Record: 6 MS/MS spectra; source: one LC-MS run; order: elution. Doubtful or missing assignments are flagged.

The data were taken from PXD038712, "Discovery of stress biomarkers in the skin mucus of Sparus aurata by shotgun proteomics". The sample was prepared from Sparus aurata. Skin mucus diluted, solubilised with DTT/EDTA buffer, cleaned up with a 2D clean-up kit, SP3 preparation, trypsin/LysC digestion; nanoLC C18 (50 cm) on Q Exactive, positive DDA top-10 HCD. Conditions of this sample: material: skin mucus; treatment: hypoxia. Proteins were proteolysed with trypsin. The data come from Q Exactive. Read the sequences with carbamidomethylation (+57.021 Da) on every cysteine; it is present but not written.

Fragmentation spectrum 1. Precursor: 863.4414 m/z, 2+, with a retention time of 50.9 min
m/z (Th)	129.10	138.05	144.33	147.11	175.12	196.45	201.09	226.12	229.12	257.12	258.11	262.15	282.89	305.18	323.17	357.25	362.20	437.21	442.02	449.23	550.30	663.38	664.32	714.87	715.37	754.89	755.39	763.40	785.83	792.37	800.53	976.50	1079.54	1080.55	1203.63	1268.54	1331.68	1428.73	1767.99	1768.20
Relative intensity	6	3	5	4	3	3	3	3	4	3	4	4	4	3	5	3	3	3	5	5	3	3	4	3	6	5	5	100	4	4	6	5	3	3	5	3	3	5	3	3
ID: AEPPQNLIAQSQSGTGK 99%
Theoretical neutral mass: 1724.8693 Da; Share of listed intensity explained: 71%; Cleavages seen: 11 of 16; Protein match: RNA helicase (DDX19B, A0A671WUS6); Protein positions: 141-157; Specificity: one end was not made by the enzyme
Interpreted peaks:
- y15++, 763.40
- y1-H2O, 129.10
- y15-NH3++ isotope, 755.39
- y15-NH3++, 754.89
- y10, 976.50
- y14, 1428.73
- y12, 1203.63
- y5, 449.23
- int. PPQ, 323.17
- y7, 664.32
- y1, 147.11
- y8, 792.37
- int. PPQN, 437.21
- y14++, 714.87
- int. PPQNLI, 663.38
- y4, 362.20
- y13, 1331.68
- int. PPQNL, 550.30
- int. PQ, 226.12
- y3, 305.18
- b2, 201.09

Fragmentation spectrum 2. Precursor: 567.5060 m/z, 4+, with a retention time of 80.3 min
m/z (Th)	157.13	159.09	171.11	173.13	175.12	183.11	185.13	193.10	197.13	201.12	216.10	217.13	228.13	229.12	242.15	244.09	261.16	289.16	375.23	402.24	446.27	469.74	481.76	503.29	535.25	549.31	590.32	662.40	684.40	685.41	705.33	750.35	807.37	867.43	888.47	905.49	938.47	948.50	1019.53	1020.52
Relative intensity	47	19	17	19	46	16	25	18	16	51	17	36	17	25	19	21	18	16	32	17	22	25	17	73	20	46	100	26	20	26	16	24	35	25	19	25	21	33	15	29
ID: PKHEFEVAMTCEGCSGAVTR selected as M+1 99%
Theoretical neutral mass: 2264.9977 Da; Share of listed intensity explained: 41%; Cleavages seen: 10 of 19; Protein match: Copper transport protein ATOX1 (atox1, Q53HX5); Protein positions: 2-21
Interpreted peaks:
- y6, 590.32
- y5, 503.29
- y1, 175.12
- y8, 807.37
- y3, 375.23
- b7, 867.43
- b8++, 469.74
- y7, 750.35
- y4, 446.27
- b8, 938.47
- b9++, 535.25
- int. GAV, 228.13
- int. SGA, 216.10

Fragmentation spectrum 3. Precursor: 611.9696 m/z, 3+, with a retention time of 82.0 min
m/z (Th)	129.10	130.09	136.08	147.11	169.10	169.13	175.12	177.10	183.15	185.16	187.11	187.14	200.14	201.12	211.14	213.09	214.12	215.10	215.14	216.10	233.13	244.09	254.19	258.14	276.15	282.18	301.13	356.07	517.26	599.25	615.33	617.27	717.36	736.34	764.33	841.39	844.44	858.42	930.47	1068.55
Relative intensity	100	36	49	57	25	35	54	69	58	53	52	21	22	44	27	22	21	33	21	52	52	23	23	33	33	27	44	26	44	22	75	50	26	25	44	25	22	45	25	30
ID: HYTSQFPLQDPELEK selected as M+2 99%
Theoretical neutral mass: 1830.8788 Da; Share of listed intensity explained: 43%; Cleavages seen: 7 of 14; Protein match: Exocyst complex component (EXOC6B, A0A671VBK1); Protein positions: 459-473
Interpreted peaks:
- y1-H2O, 129.10
- y5, 615.33
- y1, 147.11
- b5, 617.27
- imm. Y, 136.08
- y7, 858.42
- b2, 301.13
- b6, 764.33
- y1-NH3, 130.09
- y2-H2O, 258.14
- y2, 276.15
- y9, 1068.55
- a6, 736.34
- y7-NH3, 841.39
- b5-H2O, 599.25

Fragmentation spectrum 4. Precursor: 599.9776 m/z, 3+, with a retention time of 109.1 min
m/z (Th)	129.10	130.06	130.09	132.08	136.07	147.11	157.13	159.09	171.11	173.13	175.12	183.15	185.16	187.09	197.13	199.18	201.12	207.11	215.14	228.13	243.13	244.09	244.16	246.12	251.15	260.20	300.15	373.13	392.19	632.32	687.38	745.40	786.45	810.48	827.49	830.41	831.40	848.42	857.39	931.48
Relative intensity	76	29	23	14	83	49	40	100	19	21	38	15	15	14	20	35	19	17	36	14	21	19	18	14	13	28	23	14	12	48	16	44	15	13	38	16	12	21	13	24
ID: ELLHGQTSWLNEELK selected as M+1 90%
Theoretical neutral mass: 1795.9105 Da; Share of listed intensity explained: 44%; Cleavages seen: 6 of 14; Protein match: Nucleoprotein TPR (TPR, A0A671WMD6); Protein positions: 158-172
Interpreted peaks:
- imm. W, 159.09
- y1-H2O, 129.10
- y1, 147.11
- y5, 632.32
- y6, 745.40
- a2, 215.14
- y2, 260.20
- y7, 931.48
- y1-NH3, 130.09
- b8-H2O, 848.42
- b2, 243.13
- int. NEE, 373.13

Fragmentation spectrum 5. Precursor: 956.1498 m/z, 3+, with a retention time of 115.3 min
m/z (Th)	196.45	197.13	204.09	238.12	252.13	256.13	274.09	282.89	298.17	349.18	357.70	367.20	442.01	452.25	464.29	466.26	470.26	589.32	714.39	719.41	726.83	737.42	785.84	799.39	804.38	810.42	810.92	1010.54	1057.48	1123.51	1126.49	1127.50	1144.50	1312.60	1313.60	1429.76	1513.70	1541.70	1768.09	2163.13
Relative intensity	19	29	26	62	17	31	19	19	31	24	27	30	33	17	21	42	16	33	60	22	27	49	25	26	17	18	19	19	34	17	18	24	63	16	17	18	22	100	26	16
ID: RVEIADDEESPASAAPASTLPAVPVTSVS 60%
Interpreted peaks:
- b15, 1541.70
- b10, 1144.50
- int. SPA-H2O, 238.12
- b9, 1057.48
- y6, 589.32
- int. SPA, 256.13
- int. PVT, 298.17
- b14-H2O++, 726.83
- b7, 799.39
- b10-H2O isotope, 1127.50
- a15, 1513.70
- int. PAVPV, 464.29
- b10-H2O, 1126.49
- b12 isotope, 1313.60
- int. PASTL, 470.26
- b12, 1312.60

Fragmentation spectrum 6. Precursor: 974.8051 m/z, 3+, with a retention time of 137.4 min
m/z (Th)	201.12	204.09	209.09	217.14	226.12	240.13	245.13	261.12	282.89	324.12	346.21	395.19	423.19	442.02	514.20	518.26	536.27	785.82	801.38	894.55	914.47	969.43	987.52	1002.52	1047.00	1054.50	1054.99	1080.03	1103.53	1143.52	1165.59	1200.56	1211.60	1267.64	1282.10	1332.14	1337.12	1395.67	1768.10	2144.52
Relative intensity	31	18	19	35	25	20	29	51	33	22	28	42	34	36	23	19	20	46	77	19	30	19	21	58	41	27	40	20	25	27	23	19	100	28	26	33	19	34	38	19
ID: LMVDGNAIAVYQCM[Oxidation]KPAEIPWGDAGAK selected as M+1 85%
Theoretical neutral mass: 2920.3922 Da; Share of listed intensity explained: 33%; Cleavages seen: 7 of 26; Protein match: Glyceraldehyde-3-phosphate dehydrogenase (GAPDHS, A0A671WFH9); Protein positions: 66-92
Interpreted peaks:
- y12, 1211.60
- y8, 801.38
- y19++ isotope, 1054.99
- a2, 217.14
- y2-NH3, 201.12
- y9, 914.47
- b2, 245.13
- y4, 346.21
- y19++, 1054.50
- y6, 518.26